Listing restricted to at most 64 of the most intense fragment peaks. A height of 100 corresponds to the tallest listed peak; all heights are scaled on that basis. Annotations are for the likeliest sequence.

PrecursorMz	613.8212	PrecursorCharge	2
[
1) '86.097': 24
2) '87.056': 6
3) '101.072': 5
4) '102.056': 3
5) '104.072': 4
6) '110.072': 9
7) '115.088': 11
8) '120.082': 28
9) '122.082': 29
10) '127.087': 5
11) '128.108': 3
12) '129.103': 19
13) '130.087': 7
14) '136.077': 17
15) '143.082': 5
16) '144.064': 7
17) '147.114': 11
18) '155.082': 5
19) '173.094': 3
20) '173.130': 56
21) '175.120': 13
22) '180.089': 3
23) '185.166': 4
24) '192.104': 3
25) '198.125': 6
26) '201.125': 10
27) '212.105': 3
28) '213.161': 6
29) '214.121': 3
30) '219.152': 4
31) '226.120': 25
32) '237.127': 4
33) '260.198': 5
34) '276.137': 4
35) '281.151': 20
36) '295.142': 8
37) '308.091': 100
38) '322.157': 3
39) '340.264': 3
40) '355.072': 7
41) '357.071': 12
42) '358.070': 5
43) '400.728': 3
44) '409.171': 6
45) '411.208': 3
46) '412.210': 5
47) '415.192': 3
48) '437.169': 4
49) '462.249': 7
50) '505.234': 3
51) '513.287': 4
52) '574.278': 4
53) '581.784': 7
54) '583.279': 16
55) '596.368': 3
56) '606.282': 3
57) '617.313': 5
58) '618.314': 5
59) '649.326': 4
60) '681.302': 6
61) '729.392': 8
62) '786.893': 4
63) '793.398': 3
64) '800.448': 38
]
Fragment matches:
- imm. L/I, 86.097
- a(2), 87.056
- imm. Q, 101.072
- y(1), 175.120
- y(6)^2, 400.728
- y(3), 462.249
- y(8)^2, 513.287
- y(6), 800.448
Match: GGSPQPQITWR
Probability correct: 0.35
Next best: something else (confidence 0.65)

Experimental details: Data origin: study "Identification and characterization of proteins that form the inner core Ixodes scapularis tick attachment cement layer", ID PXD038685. Species listed for the study: Ixodes scapularis and Oryctolagus cuniculus. Recorded for this sample: extract: urea protein extract, trypsin digest. Digestion enzyme: trypsin. Spectrometer: Q Exactive HF.